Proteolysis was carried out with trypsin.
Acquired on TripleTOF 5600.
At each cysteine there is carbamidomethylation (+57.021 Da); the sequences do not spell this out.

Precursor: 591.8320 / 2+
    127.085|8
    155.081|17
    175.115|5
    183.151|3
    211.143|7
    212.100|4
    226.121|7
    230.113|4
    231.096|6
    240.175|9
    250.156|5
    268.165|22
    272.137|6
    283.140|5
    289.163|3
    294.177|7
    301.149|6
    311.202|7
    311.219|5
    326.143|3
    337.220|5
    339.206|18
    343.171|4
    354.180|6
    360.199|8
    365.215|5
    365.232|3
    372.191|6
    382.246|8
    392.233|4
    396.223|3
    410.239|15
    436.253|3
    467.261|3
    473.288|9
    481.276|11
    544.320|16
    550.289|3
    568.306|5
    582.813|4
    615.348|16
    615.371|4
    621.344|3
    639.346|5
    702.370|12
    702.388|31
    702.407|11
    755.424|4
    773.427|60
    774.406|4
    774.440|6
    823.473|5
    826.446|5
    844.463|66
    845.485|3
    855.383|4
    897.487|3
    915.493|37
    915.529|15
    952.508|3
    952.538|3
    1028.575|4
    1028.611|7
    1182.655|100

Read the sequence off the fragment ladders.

The precursor m/z of 591.8320 at charge 2+ translates to a neutral mass of 1181.649 Da.

y ladder, read from the C-terminal end, beginning with water plus a proton (19.018):
y2 289.163: +270.145 = possibly N + R (order not shown)
y3 360.199: +71.036 = A
y4 473.288: +113.089 = L/I
y5 544.320: +71.032 = A
y6 615.348: +71.028 = A
y7 702.388: +87.040 = S
y8 773.427: +71.039 = A
y9 844.463: +71.036 = A
y10 915.493: +71.030 = A
y11 1028.575: +113.082 = L/I
Final y -> MH+: 154.08 = possibly G + P (order not shown)

Reading from the N-terminal end, the b series starts at a proton (1.007):
b2 155.081: +154.074 = possibly G + P (order not shown)
b3 268.165: +113.084 = L/I
b4 339.206: +71.041 = A
b5 410.239: +71.033 = A
b6 481.276: +71.037 = A
b7 568.306: +87.030 = S
b8 639.346: +71.040 = A
b10 823.473: +184.127 = possibly A + L/I (order not shown)
Gap from the last b ion to MH+ - H2O: 341.17 = a stretch of undetermined residues

Sequence with mass gaps: <gap 154.074>LAAASAALA<gap 270.145>. Each L may be isoleucine.

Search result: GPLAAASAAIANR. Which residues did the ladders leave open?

154.074: GP, 154.074 by calculation
270.145: NR, 270.144 by calculation
The whole peptide comes to 1181.652 Da, against 1181.649 measured.

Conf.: 0.99
Assigned peaks:
mz,ion
127.085,a2
155.081,b2
211.143,int(PL)
230.113,int(AAS)
240.175,a3
250.156,b3-H2O
268.165,b3
272.137,y2-NH3
289.163,y2
301.149,int(AAAS)
339.206,b4
343.171,y3-NH3
360.199,y3
382.246,a5
392.233,b5-H2O
410.239,b5
473.288,y4
481.276,b6
544.320,y5
550.289,b7-H2O
568.306,b7
615.348,y6
621.344,b8-H2O
639.346,b8
702.388,y7
755.424,y8-H2O
773.427,y8
823.473,b10
826.446,y9-H2O
844.463,y9
897.487,y10-H2O
915.493,y10
1028.575,y11
1182.655,precursor